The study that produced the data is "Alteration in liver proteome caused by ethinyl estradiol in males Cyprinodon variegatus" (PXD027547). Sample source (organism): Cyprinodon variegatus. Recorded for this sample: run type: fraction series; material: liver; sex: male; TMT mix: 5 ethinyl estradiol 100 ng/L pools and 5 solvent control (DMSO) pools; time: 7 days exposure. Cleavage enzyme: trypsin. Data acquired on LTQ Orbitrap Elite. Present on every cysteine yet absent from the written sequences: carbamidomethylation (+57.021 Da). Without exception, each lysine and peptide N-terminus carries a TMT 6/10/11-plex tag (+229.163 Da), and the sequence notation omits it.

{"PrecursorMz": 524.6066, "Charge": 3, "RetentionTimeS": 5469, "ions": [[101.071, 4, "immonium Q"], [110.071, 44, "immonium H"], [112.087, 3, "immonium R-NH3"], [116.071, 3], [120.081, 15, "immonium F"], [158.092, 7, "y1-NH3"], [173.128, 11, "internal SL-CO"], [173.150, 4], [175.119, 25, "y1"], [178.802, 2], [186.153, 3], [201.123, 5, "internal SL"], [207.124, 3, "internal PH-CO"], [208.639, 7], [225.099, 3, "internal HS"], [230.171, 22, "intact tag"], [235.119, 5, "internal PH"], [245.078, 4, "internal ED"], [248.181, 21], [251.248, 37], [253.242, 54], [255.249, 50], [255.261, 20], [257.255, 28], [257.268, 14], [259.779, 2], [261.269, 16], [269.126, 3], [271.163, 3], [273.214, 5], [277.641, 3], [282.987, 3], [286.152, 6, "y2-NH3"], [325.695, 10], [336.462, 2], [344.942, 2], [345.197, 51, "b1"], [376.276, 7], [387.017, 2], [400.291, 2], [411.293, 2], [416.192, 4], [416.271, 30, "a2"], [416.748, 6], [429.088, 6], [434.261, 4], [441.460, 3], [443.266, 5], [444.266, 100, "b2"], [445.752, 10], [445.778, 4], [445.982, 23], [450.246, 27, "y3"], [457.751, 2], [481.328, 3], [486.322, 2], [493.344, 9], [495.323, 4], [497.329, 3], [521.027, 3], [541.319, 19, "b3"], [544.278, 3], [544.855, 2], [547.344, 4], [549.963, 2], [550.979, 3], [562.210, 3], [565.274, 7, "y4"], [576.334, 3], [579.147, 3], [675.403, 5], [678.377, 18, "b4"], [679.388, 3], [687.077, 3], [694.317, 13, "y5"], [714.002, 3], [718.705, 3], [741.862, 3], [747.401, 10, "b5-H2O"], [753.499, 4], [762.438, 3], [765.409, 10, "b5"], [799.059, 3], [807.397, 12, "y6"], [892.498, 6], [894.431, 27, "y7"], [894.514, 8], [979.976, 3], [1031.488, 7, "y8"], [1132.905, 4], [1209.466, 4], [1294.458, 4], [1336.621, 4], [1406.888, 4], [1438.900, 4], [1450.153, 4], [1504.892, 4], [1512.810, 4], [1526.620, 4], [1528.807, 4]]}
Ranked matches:
1) DVPHSLEDFQR, probability 99%
Modifications: only the fixed ones; Molecular formula: C66[13C]4H107N18[15N]O22; Mass error: +2.4 ppm; Share of listed intensity explained: 49%; Bond coverage: 9 of 10; Source protein: 3-hydroxyacyl-CoA dehydrogenase type-2 (A0A3Q2DZR4); Protein positions: 105-115; Protein's organism: Cyprinodon variegatus